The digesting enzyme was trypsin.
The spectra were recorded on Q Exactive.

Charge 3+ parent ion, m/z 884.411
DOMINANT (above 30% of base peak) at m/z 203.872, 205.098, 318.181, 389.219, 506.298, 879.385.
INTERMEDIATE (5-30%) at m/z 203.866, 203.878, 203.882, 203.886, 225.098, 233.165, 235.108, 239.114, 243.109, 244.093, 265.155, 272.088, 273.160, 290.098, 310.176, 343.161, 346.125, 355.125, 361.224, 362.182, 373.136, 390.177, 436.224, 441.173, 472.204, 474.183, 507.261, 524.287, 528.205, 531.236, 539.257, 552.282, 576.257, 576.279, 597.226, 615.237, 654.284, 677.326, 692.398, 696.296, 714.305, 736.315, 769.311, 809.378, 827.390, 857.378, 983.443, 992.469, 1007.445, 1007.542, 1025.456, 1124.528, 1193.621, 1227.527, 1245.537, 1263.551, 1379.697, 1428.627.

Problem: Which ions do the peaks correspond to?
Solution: y2+ +VF at 265.155; y5+ +HSS at 576.279; y6+ +T at 677.326; y8+ +SD at 879.385; y9+ +I at 992.469; y13+ at 1428.627; b2+ +GF at 205.098; b3+ +L at 318.181; b4+ +A at 389.219; b5+ +Y at 552.282; b9+ at 1025.456; b10+ +V at 1124.528; b9-H2O+ at 1007.445; a4+ at 361.224; a5+ at 524.287; internal SSD-H2O at 272.088; internal SSD at 290.098; internal DQV at 343.161; internal TED at 346.125; internal EDQ-H2O at 355.125; internal EDQ at 373.136; internal SDTH at 441.173; internal EDQV at 472.204; internal TEDQ at 474.183

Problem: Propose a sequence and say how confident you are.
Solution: GFLAYTEDQVVSSDFISDTHSSVF (prob. 99%)

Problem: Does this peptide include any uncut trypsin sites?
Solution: None were missed.

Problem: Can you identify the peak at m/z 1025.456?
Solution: mz=1025.456; ion=b9+; description=the first 9 residues (GFLAYTEDQ), charge 1+

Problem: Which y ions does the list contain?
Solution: y2, y5, y6, y8, y9 and y13.